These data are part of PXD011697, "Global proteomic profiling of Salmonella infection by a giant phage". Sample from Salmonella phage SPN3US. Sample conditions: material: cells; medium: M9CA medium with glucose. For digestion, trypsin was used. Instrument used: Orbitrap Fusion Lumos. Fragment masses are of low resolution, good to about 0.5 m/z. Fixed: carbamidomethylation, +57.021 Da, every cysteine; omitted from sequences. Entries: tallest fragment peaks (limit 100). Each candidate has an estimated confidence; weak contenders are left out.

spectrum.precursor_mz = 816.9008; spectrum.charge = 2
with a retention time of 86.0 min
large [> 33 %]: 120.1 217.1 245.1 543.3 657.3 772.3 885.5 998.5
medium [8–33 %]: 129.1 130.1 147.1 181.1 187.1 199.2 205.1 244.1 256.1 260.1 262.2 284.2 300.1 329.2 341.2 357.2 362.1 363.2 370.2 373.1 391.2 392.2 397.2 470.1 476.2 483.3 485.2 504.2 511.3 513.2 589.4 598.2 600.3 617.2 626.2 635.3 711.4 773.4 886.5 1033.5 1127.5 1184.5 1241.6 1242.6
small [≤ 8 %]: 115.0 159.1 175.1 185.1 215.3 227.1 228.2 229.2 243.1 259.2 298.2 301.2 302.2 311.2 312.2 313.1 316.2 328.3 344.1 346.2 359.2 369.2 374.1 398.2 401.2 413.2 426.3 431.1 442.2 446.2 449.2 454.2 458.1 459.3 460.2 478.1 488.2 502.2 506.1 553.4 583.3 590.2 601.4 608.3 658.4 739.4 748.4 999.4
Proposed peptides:
  DEFGGELIDGGPWLK - confident, 99%
Molecular formula: C75H109N17O24
Precursor error: +2.4 ppm
Share of listed intensity explained: 59%
Backbone bonds with an ion: 13 of 14
Measured neutral mass: 1631.787 Da
Order not fixed by the main ion series: D1-E2
Peak identities:
- 245.1: b2+
- 120.1: imm F
- 772.3: y7+
- 657.3: y6+
- 217.1: a2+
- 885.5: y8+
- 998.5: y9+
- 543.3: y4+
- 1241.6: y12+
- 260.1: y2+
- 600.3: y5+
- 1184.5: y11+
- 147.1: y1+
- 130.1: y1-NH3+
- 392.2: b3+
- 635.3: b6+
- 1127.5: y10+
- 1033.5: b10+
- 617.2: b6-H2O+
- 886.5: y8+ 13C
- 773.4: y7+ 13C
- 129.1: y1-H2O+
- 1242.6: y12+ 13C
- 506.1: b5+
- 658.4: y6+ 13C
- 488.2: b5-H2O+
- 748.4: b7+
- 999.4: y9+ 13C
- 449.2: b4+
- 243.1: y2-NH3+
- 431.1: b4-H2O+
- 446.2: y3+
- 478.1: a5+
- 227.1: b2-H2O+
- 159.1: imm W
- 601.4: y5+ 13C
- 583.3: y5-NH3+